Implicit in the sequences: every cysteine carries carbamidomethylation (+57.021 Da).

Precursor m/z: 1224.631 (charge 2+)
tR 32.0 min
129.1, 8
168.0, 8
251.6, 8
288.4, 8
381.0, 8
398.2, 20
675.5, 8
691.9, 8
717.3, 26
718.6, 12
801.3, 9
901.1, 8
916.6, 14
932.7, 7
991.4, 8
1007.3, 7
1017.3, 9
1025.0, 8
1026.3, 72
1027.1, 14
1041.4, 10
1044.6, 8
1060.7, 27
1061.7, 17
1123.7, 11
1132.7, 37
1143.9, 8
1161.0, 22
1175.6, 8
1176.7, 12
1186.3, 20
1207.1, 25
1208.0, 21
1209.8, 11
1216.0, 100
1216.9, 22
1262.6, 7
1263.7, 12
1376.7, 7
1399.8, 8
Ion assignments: 288.4 -> y2 +IR; 717.3 -> y6; 932.7 -> y8 +SK; 1060.7 -> y9 +K; 1175.6 -> y10 +D; 1262.6 -> y11 +S; 1399.8 -> y12 +H; 1026.3 -> y18²⁺; 1161.0 -> y21²⁺ +GPN[Deamidated]; 398.2 -> b4; 675.5 -> b7 +GYG; 1186.3 -> b11; 1007.3 -> b19²⁺; 1017.3 -> y18-H2O²⁺; 168.0 -> b2-H2O; 381.0 -> b4-NH3; 1216.0 -> precursor-H2O²⁺; 1061.7 -> y9 isotope
ID: KGPN[Deamidated]GYGFNLHSDKSKPGQFIR, good
Matched intensity: 58%; Bonds covered: 11 of 21; Neutral mass: 2447.247 Da; Order taken from the database: G2-N4, G5-G7, F8-L10, S15-K16, P17-Q19, I21-R22

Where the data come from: The specimen is from Sus scrofa domesticus. The study asks which proteins in seminal plasma extracellular vesicles relate to sperm motility in boars. Eight Duroc boars were split into high and low sperm motility groups (four each), and vesicle proteomes were compared by label-free LC-MS/MS alongside whole-transcriptome sequencing. The sample: strain: Duroc; material: seminal plasma extracellular vesicles; method: nano-LC C18, Orbitrap Fusion Lumos, positive mode, data-dependent acquisition. Digestion protease: trypsin. The data were collected using HCD fragmentation. Fragment m/z values are accurate only to about 0.5.